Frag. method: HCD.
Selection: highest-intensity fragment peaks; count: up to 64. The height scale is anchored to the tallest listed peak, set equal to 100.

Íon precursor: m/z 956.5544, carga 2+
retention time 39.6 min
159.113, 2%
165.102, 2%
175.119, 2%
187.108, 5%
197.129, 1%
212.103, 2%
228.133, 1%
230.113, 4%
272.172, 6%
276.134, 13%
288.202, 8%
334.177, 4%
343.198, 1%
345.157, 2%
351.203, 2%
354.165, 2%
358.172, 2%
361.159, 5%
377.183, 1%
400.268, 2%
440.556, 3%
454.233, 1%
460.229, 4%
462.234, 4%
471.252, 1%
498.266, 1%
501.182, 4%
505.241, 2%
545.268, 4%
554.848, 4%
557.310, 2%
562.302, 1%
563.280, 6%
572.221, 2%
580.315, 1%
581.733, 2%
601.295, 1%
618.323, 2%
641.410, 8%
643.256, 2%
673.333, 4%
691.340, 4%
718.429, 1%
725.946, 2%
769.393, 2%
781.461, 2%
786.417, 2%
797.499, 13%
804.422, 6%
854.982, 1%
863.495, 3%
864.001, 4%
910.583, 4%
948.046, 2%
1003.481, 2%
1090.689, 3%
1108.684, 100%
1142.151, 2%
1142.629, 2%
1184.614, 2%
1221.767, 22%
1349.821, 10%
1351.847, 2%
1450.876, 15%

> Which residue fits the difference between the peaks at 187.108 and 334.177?
Between the peaks lies a gap of 147.069, matching phenylalanine (F), for which the residue mass is 147.068.

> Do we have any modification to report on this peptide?
None.

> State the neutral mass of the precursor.
The expression (m/z − 1.00728) × 2 evaluates to 1911.094 Da.

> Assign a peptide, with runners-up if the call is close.
SVFQTQLPTLGVGALKPR
Reliability: high

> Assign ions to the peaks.
175.12: y1
272.17: y2
400.27: y3
641.41: y6
797.50: y8
910.58: y9
1108.68: y11
554.85: y11(2+)
1221.77: y12
1349.82: y13
1450.88: y14
725.95: y14(2+)
863.50: y16(2+)
187.11: b2
334.18: b3
462.23: b4
563.28: b5
691.34: b6
804.42: b7
781.46: y15-17(2+)
854.98: y16-17(2+)
545.27: b5-18
673.33: b6-18
786.42: b7-18
159.11: a2
948.05: p-17(2+)
212.10: internal-QT-18
228.13: internal-VGA
230.11: internal-QT
276.13: internal-FQ
343.20: internal-TQL
358.17: internal-QTQ
377.18: internal-FQT
471.25: internal-QTQL
505.24: internal-FQTQ
864.00: y16(2+) isotope

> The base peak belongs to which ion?
The annotation at m/z 1108.684 is y11, which stands for the last 11 residues (PTLGVGALKPR), charge 1+.